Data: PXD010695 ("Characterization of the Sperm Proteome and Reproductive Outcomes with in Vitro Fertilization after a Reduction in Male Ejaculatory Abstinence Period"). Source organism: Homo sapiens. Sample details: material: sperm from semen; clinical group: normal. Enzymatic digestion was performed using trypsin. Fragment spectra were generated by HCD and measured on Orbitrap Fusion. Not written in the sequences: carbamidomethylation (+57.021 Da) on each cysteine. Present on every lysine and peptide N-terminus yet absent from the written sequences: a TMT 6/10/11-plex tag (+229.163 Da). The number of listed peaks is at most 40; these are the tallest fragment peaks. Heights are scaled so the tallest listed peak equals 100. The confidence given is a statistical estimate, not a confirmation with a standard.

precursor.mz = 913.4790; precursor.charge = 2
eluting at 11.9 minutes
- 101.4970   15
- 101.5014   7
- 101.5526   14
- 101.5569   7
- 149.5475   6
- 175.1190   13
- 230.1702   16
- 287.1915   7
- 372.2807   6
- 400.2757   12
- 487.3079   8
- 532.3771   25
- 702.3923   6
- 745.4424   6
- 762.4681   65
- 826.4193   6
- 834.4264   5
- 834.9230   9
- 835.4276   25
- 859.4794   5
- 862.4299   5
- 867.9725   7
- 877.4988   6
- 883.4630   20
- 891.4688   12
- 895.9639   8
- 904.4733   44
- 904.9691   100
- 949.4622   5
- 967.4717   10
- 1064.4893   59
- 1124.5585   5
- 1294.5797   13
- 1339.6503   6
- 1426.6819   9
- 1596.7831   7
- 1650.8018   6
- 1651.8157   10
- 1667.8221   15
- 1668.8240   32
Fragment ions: {"y(1)": 175.1190, "whole tag": 230.1702, "b(1)": 287.1915, "a(2)": 372.2807, "b(2)": 400.2757, "b(3)": 487.3079, "y(2)": 532.3771, "b(5)": 702.3923, "y(4)-NH3": 745.4424, "y(4)": 762.4681, "b(11)++": 826.4193, "y(5)-H2O": 859.4794, "b(6)": 862.4299, "y(5)": 877.4988, "p-H2O++": 904.4733, "p-NH3++": 904.9691, "b(7)": 949.4622, "b(8)": 1064.4893, "y(7)": 1124.5585, "b(10)": 1294.5797, "y(9)": 1339.6503, "y(10)": 1426.6819}
Best hit: GLSSQCSN[+0.9840]TEKR, near certain
Backbone bonds with an ion: 9 of 11
From protein: Semenogelin-2 (SEMG2, Q02383)
Species: Homo sapiens
Observed mass: 1824.943 Da
Residues the ladder does not order: S4-Q5, T9-E10